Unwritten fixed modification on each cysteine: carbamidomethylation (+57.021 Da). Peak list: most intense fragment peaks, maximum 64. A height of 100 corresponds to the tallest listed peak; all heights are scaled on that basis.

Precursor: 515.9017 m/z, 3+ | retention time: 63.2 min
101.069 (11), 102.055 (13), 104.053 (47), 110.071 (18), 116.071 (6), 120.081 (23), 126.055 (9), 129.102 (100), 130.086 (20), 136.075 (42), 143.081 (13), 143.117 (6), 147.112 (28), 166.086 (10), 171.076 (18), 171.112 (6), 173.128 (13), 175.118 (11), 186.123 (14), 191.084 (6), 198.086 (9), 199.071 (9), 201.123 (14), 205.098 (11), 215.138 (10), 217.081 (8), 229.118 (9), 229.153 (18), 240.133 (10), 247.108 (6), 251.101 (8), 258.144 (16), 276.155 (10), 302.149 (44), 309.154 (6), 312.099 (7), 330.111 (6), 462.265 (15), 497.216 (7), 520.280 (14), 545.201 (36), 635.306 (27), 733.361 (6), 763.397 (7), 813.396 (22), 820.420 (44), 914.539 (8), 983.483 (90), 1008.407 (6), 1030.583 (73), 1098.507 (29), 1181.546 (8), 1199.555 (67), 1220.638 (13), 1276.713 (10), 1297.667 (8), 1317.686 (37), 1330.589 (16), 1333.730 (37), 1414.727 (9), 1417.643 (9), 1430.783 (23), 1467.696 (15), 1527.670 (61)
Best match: QSMTDYGKDLMEK - near certain, 99%
PTMs: none
Monoisotopic mass: 1544.6851 Da
Error: -1.2 ppm
Explained intensity: 54%
Organism: Mus musculus
Observed mass: 1544.683 Da
Marked peaks: 129.102: y1-H2O, 983.483: y8, 1199.555: y10, 104.053: imm(M), 820.420: y7, 136.075: imm(Y), 545.201: b5-H2O, 1098.507: y9, 147.112: y1, 635.306: y5, 130.086: y1-NH3, 1330.589: y11, 258.144: y2-H2O, 520.280: y4, 186.123: GK internal, 201.123: DL-CO internal, 102.055: imm(E), 276.155: y2, 198.086: b2-H2O, 229.118: DL internal, 1417.643: y12, 199.071: b2-NH3, 1181.546: y10-H2O, 217.081: TD internal, 763.397: y6, 1008.407: b9-H2O, 309.154: y5-H2O^2, 330.111: b3-NH3

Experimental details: The specimen is from Mus musculus. Peptidomics of mouse enteroendocrine cells (FACS-purified NeuroD1/YFP-positive cells), gastrointestinal tissue and primary intestinal culture supernatants to identify novel gut-derived peptides. Designs include regional comparison along the gut, basal versus forskolin/IBMX/glucose-stimulated secretion, and lean versus high fat diet-fed mice. Selected candidate peptides were then tested in vivo for effects on glucose tolerance. The experiment did not involve protease digestion of the sample. Spectra were acquired on Q Exactive.